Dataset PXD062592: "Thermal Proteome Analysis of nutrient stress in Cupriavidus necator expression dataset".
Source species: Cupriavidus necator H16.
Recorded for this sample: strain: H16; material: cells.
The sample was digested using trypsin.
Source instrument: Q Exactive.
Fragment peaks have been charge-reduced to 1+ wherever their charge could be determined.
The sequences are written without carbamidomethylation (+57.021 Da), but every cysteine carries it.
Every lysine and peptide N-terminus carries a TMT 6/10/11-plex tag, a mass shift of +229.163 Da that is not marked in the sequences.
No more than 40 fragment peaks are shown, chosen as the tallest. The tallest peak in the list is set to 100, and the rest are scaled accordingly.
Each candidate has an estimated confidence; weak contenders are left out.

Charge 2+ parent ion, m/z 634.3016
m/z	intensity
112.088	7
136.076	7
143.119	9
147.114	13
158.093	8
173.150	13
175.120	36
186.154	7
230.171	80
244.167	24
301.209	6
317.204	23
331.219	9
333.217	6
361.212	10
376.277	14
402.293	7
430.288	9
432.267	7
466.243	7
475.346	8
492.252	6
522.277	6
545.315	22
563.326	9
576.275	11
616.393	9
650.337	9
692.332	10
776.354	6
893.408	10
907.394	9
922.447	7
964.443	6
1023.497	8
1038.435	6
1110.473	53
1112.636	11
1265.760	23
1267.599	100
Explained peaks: {"1267.599": "precursor", "230.171": "intact tag", "175.120": "y1", "576.275": "y6", "893.408": "b7", "361.212": "b1", "692.332": "b4", "907.394": "y9", "158.093": "y1-NH3", "112.088": "imm(R-NH3)", "964.443": "b8", "776.354": "y8", "492.252": "b2", "333.217": "a1"}
Peptide: MMAESGGAER
ID confidence: 99%
Alternative assignments: none in contention
Theoretical neutral mass: 1266.5899 Da | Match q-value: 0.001 | Species: Cupriavidus necator | Order not fixed by the main ion series: A3-E4, S5-G7